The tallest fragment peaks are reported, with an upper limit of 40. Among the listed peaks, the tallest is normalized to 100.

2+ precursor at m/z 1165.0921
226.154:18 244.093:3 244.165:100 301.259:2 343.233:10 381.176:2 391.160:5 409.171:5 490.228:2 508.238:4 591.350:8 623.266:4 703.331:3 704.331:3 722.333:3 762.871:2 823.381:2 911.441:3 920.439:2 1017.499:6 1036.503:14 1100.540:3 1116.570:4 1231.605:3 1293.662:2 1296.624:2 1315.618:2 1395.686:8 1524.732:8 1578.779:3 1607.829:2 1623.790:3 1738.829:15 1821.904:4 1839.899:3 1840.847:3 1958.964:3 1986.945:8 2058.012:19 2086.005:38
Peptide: SSSFVDVTGRPYVEVDTFVPK
Confidence: 99%
Other contenders: -
Theoretical neutral mass: 2328.1638 Da | Explained intensity: 89% | Bond coverage: 14 of 20 | Observed mass: 2328.170 Da | Residues whose order the peaks leave open: S1-F4, G9-R10, P11-Y12, P20-K21
Marked peaks:
- y_2-H2O, 226.154
- b_3-H2O, 244.093
- y_2, 244.165
- y_3, 343.233
- a_4, 381.176
- b_4-H2O, 391.160
- b_4, 409.171
- b_5-H2O, 490.228
- b_5, 508.238
- y_5, 591.350
- b_6, 623.266
- internal PYVEVD, 703.331
- b_7-H2O, 704.331
- b_7, 722.333
- b_14²⁺, 762.871
- b_8, 823.381
- b_17-H2O²⁺, 911.441
- b_17²⁺, 920.439
- b_10, 1036.503
- y_11, 1293.662
- b_12, 1296.624
- b_13, 1395.686
- b_14, 1524.732
- y_14, 1607.829
- b_15, 1623.790
- b_16, 1738.829
- b_18, 1986.945
- a_19, 2058.012
- b_19, 2086.005

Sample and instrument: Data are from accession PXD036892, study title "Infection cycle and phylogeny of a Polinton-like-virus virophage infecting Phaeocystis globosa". The study isolates and characterises a virophage (PgVV-14T) that co-infects the alga Phaeocystis globosa together with the giant virus PgV-14T. Proteomics was done on purified viral particles, a virophage-only lysate, and infected versus control cells at early, middle and late infection (4, 6 and 8 h). The sample: method: Q Exactive HF. Enzymatic digestion was performed using trypsin. The peptide ions were fragmented by HCD.